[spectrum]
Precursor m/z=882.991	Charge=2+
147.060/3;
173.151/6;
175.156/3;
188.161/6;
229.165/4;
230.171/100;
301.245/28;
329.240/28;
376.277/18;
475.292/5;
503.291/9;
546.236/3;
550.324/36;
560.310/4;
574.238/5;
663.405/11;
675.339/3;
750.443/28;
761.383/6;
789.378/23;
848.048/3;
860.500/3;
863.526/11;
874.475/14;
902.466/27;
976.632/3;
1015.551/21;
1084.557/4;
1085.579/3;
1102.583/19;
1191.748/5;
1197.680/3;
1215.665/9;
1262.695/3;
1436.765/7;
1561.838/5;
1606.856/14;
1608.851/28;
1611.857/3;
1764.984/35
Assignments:
| m/z | ion |
|---|---|
| 376.277 | y1 +K[TMT6plex] |
| 550.324 | y2 +C[Propionamide] |
| 663.405 | y3 +I |
| 750.443 | y4 +S |
| 863.526 | y5 +L |
| 1262.695 | y9 |
| 329.240 | b1 +[TMT6plex]-V |
| 503.291 | b2 +C[Propionamide] |
| 560.310 | b3 +G |
| 675.339 | b4 +S[Formyl] |
| 789.378 | b5 +N |
| 902.466 | b6 +L |
| 1015.551 | b7 +L |
| 1102.583 | b8 +S |
| 1215.665 | b9 +I |
| 301.245 | a1 |
| 475.292 | a2 |
| 761.383 | a5 |
| 874.475 | precursor-NH3 2+ |
| 1764.984 | precursor |
| 230.171 | whole tag |
Top hit: [TMT6plex]-VC[Propionamide]GS[Formyl]NLLSIC[Propionamide]K[TMT6plex], 90%
Formula: C70[13C]8H135N17[15N]2O22S2
Matched intensity: 80%
Species: Mus musculus
Measured neutral mass: 1763.967 Da
Order taken from the database: none

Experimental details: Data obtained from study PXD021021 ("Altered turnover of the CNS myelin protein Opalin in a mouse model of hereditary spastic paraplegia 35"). This one is from Mus musculus. The study asks how loss of fatty acid 2-hydroxylase (FA2H), the cause of spastic paraplegia 35, changes the protein make-up of central nervous system myelin. Brain myelin from wild-type and FA2H knockout mice aged 6, 13 and 17 months was compared by TMT-labelled quantitative proteomics. The sample: material: brain myelin; mixed conditions: wild type and FA2H knockout at 6, 13 and 17 months. The proteins were cleaved with trypsin. The instrument was LTQ Orbitrap Velos. The software merged each recognised isotope cluster into one peak at charge 1.